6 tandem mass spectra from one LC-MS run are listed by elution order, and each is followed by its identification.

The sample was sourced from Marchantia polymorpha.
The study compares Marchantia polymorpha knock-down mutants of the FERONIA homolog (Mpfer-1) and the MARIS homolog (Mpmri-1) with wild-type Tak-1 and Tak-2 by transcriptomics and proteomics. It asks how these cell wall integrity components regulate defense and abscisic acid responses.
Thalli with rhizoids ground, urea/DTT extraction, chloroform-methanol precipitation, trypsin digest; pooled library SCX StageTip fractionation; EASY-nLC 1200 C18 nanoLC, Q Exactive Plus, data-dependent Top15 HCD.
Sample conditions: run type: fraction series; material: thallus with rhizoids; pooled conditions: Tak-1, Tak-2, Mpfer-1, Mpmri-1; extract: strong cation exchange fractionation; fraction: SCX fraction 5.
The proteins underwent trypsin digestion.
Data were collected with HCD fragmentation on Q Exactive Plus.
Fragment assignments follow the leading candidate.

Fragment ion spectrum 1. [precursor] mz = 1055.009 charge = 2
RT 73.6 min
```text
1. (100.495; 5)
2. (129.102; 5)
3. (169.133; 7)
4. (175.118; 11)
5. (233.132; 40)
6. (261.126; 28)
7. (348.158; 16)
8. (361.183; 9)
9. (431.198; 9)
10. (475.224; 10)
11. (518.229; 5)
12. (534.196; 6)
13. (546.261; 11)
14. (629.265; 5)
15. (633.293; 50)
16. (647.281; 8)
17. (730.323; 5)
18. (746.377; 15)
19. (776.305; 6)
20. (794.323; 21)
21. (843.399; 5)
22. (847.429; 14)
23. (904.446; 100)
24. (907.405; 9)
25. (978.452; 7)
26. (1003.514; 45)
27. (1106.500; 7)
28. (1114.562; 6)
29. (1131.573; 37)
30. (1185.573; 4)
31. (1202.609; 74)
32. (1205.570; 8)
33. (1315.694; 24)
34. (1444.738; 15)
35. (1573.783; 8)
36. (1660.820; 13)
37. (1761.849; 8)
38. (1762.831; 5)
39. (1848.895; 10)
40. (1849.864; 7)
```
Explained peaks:
- 175.12: y1+
- 233.13: a2+
- 261.13: b2+
- 348.16: b3+
- 361.18: y3+
- 431.20: b4-H2O+
- 475.22: y4+
- 518.23: b5-H2O+
- 546.26: y5+
- 633.29: y6+
- 730.32: b7-CH4SO+
- 746.38: y7+
- 776.31: b7-H2O+
- 794.32: b7+
- 847.43: y8+
- 904.45: y9+
- 907.41: b8+
- 978.45: b9+
- 1003.51: y10+
- 1106.50: b10+
- 1131.57: y11+
- 1202.61: y12+
- 1205.57: b11+
- 1315.69: y13+
- 1444.74: y14+
- 1573.78: y15+
- 1660.82: y16+
- 1761.85: y17+
- 1848.90: y18+
Peptide: M(ox)ISTSEEIAQVGTISANGER
ID confidence: 99%
Modifications: oxidation on M1

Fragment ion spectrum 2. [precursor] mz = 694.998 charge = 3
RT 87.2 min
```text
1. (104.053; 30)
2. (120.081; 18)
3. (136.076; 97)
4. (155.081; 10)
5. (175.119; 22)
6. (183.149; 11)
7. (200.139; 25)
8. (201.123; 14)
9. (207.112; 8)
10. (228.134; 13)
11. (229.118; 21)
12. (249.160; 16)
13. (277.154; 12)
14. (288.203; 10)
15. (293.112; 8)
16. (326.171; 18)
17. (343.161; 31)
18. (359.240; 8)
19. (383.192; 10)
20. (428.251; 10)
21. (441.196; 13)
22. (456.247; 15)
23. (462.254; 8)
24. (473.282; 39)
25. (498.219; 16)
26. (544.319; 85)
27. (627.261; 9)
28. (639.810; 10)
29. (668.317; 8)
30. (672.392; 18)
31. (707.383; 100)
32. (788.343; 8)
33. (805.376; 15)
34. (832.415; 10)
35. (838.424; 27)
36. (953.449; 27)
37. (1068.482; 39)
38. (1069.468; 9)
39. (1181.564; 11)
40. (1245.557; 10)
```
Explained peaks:
- 104.05: imm M
- 136.08: imm Y
- 155.08: GP internal
- 175.12: y1+
- 200.14: NL-CO internal
- 201.12: a2+
- 228.13: NL internal
- 229.12: b2+
- 249.16: LY-CO internal
- 277.15: LY internal
- 288.20: y2+
- 293.11: YE internal
- 326.17: PLD internal
- 343.16: b3+
- 359.24: y3+
- 383.19: GPLD internal
- 428.25: a4+
- 441.20: PLDD internal
- 456.25: b4+
- 473.28: y4+
- 544.32: y5+
- 639.81: y11++
- 668.32: y12++
- 707.38: y6+
- 788.34: b7-NH3+
- 805.38: b7+
- 838.42: y7+
- 953.45: y8+
- 1068.48: y9+
- 1181.56: y10+
- 1245.56: b11+
Peptide: VENLYEGPLDDMYANAIR
ID confidence: 99%
Modifications: none

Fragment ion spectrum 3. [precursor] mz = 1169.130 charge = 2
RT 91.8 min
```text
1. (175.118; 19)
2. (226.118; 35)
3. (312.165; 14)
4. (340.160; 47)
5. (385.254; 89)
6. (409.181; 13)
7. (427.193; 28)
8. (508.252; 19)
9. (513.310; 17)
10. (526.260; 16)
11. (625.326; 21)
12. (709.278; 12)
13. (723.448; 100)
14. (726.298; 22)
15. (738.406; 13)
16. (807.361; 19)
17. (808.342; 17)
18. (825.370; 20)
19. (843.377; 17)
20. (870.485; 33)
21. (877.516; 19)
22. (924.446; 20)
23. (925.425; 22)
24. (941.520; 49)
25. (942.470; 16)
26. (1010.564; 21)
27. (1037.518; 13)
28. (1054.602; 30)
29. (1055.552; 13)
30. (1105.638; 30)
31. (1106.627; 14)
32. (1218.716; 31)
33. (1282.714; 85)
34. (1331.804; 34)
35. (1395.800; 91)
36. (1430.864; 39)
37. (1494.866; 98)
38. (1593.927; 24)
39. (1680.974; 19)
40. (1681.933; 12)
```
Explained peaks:
- 175.12: y1+
- 226.12: PQ internal
- 340.16: PQN internal
- 385.25: y3+
- 427.19: SPQN internal
- 513.31: y4+
- 526.26: PQNSV internal
- 625.33: PQNSVV internal
- 723.45: y6+
- 726.30: b7-H2O+
- 825.37: b8-H2O+
- 843.38: b8+
- 870.49: y7+
- 877.52: y8-CH4SO+
- 924.45: b9-H2O+
- 925.43: b9-NH3+
- 941.52: y8+
- 1010.56: y18++
- 1037.52: b10-H2O+
- 1054.60: y9+
- 1105.64: y10-CH4SO+
- 1218.72: y11-CH4SO+
- 1282.71: y11+
- 1331.80: y12-CH4SO+
- 1395.80: y12+
- 1430.86: y13-CH4SO+
- 1494.87: y13+
- 1593.93: y14+
- 1680.97: y15+
Peptide: ETSPQNSVVIIDIAM(ox)PLQPLR
ID confidence: 99%
Modifications: oxidation on M15

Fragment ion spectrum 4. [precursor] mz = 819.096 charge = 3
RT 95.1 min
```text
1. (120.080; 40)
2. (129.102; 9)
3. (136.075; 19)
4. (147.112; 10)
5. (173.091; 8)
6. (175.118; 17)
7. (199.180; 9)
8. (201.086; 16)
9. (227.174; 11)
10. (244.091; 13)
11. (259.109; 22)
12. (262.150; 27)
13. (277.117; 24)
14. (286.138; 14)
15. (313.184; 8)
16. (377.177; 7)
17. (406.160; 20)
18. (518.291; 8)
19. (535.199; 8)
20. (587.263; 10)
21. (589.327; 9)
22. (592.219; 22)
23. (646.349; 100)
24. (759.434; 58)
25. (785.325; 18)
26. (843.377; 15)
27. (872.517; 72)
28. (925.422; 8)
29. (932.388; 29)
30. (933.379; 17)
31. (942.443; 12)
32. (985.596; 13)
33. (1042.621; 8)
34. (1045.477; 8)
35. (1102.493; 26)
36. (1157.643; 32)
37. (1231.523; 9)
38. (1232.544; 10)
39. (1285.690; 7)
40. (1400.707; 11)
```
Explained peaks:
- 173.09: a2+
- 175.12: y1+
- 199.18: IL-CO internal
- 201.09: b2+
- 227.17: IL internal
- 244.09: DGA internal
- 286.14: DVA internal
- 518.29: y4+
- 587.26: b6+
- 589.33: y5+
- 646.35: y6+
- 759.43: y7+
- 843.38: b9+
- 872.52: y8+
- 925.42: b10-NH3+
- 942.44: b10+
- 985.60: y9+
- 1042.62: y10+
- 1157.64: y11+
- 1285.69: y13+
Peptide: AEATDVANAVLDGADGILLGAETLR
ID confidence: 99%
Modifications: none

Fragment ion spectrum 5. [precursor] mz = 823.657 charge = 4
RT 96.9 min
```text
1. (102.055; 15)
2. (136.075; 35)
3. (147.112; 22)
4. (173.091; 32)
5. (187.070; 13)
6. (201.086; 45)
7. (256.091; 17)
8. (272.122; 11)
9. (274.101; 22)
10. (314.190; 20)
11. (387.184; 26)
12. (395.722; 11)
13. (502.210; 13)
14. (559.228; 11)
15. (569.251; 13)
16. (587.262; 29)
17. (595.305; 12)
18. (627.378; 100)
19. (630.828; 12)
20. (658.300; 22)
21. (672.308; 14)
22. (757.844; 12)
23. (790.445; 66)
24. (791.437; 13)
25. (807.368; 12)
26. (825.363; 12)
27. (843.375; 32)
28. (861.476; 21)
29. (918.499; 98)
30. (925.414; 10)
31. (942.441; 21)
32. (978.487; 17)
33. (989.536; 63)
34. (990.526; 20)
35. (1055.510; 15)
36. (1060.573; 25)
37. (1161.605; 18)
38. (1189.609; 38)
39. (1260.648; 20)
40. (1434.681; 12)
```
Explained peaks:
- 102.06: imm E
- 136.08: imm Y
- 147.11: y1+
- 173.09: a2+
- 187.07: DA internal
- 201.09: b2+
- 256.09: DGT-H2O internal
- 272.12: b3+
- 274.10: DGT internal
- 314.19: y6++
- 387.18: ATDV internal
- 395.72: y7++
- 569.25: b6-H2O+
- 587.26: b6+
- 627.38: y6+
- 658.30: b7+
- 790.45: y7+
- 825.36: b9-H2O+
- 843.38: b9+
- 861.48: y8+
- 918.50: y9+
- 925.41: b10-NH3+
- 942.44: b10+
- 989.54: y10+
- 1060.57: y11+
Peptide: AEATDVANAVLDGTDAVMLSGETAAGAYPVNAVK
ID confidence: 90%
Modifications: none

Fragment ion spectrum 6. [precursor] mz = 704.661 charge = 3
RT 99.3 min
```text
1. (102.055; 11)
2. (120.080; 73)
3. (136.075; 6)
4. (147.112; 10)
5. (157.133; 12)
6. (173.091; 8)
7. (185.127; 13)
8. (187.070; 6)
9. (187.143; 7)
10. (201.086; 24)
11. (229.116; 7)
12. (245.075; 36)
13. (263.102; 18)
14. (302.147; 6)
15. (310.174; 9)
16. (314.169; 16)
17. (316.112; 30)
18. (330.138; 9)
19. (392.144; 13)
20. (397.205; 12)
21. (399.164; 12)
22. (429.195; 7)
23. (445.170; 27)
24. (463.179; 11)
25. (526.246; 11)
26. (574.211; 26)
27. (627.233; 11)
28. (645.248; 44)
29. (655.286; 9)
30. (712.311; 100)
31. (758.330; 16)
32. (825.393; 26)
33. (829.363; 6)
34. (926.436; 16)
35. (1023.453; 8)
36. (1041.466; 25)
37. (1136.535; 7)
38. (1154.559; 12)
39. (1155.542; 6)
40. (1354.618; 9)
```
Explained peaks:
- 102.06: imm E
- 120.08: imm F
- 136.08: imm Y
- 147.11: y1+
- 157.13: AI-CO internal
- 173.09: EA-CO internal
- 185.13: AI internal
- 187.07: GE internal
- 201.09: EA internal
- 229.12: LD internal
- 245.08: DE internal
- 263.10: FD internal
- 302.15: a3+
- 310.17: y2+
- 314.17: EAI internal
- 316.11: DEA internal
- 330.14: b3+
- 392.14: FDE internal
- 397.21: y3+
- 429.20: DEAI internal
- 445.17: b4+
- 463.18: AFDE internal
- 526.25: y4+
- 574.21: b5+
- 627.23: b6-H2O+
- 645.25: b6+
- 655.29: y5+
- 712.31: y6+
- 758.33: b7+
- 825.39: y7+
- 829.36: b8+
- 926.44: y8+
- 1023.45: y9-H2O+
- 1041.47: y9+
- 1136.54: y10-H2O+
- 1154.56: y10+
- 1354.62: y12+
Peptide: (pyro)-QAFDEAIAELDTLGEESYK
ID confidence: 99%
Modifications: cyclisation to pyroglutamate on the N-terminus